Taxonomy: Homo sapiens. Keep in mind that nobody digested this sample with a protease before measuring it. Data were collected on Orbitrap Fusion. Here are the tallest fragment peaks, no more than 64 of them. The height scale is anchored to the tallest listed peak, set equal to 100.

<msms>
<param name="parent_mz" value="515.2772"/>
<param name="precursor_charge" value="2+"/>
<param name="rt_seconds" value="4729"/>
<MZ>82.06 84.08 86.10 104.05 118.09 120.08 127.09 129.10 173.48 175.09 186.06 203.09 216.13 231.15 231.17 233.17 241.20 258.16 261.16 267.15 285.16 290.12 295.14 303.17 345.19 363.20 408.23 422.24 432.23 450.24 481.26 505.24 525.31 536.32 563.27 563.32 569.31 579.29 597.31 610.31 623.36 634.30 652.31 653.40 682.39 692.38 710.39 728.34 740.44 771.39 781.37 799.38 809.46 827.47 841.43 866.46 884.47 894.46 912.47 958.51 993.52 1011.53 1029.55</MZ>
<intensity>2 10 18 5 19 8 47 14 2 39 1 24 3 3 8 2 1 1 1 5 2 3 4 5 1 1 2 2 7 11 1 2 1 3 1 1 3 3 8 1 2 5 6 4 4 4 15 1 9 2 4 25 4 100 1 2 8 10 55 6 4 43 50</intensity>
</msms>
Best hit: AMSSKFFLV
Estimated confidence: 99%
Calculated mass: 1028.5365 Da
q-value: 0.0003
Organism: Homo sapiens
Order not fixed by the main ion series: none
Fragment ions: y1 at 118.09; y2 at 231.17; y4 at 525.31; y5 at 653.40; y6 at 740.44; y7 at 827.47; y8 at 958.51; b2 at 203.09; b3 at 290.12; b5 at 505.24; b6 at 652.31; b7 at 799.38; b8 at 912.47; y7-H2O at 809.46; b6-H2O at 634.30; b7-H2O at 781.37; b8-H2O at 894.46; a2 at 175.09; a7 at 771.39; a8 at 884.47; precursor at 1029.55; int SK at 216.13; int FL-CO at 233.17; int FL at 261.16; int FF-CO at 267.15; int SSK-H2O at 285.16; int FF at 295.14; int SSK at 303.17; int SKF-H2O at 345.19; int SKF at 363.20; int FFL at 408.23; int SSKF at 450.24; int KFFL at 536.32; imm(K-NH3) at 84.08; imm(L/I) at 86.10; imm(M) at 104.05; imm(F) at 120.08